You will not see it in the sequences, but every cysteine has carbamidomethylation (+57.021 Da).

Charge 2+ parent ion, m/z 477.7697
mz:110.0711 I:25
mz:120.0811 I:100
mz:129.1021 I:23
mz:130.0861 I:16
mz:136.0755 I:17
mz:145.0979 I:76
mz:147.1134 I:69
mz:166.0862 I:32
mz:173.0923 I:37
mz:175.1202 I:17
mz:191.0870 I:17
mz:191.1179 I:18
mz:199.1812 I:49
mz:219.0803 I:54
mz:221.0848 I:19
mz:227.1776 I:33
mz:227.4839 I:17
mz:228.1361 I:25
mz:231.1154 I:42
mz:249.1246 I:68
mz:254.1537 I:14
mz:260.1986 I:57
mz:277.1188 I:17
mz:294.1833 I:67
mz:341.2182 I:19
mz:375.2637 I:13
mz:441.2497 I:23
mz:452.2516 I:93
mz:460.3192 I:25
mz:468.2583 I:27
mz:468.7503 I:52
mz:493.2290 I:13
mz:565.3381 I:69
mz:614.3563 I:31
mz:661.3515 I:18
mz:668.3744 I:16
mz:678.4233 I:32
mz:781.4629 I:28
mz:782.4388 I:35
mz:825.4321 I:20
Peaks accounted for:
y1: 147.1134
y2: 294.1833
y4: 452.2516
y5: 565.3381
y6: 678.4233
b2: 277.1188
b6: 661.3515
y1-H2O: 129.1021
y1-NH3: 130.0861
a2: 249.1246
F immonium: 120.0811
Hits:
1. EFLLSAFK (99%)
Monoisotopic mass: 953.5222 Da; Mass error: +2.8 ppm; Share of listed intensity explained: 40%; Cleavages seen: 5 of 7; Source protein: Collagen alpha-5(VI) chain (COL6A5, A0A3Q1LXW3); Taxon: Bos taurus; Observed mass: 953.525 Da; Order not fixed by the main ion series: E1-F2, S5-A6

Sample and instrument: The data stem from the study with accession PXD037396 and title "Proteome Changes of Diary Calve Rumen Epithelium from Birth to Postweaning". Organism(s): Bos taurus. Recorded for this sample: strain: Holstein; material: rumen epithelium. Proteolytic enzyme: trypsin. Instrument used: Q Exactive HF. Fragmentation used: HCD.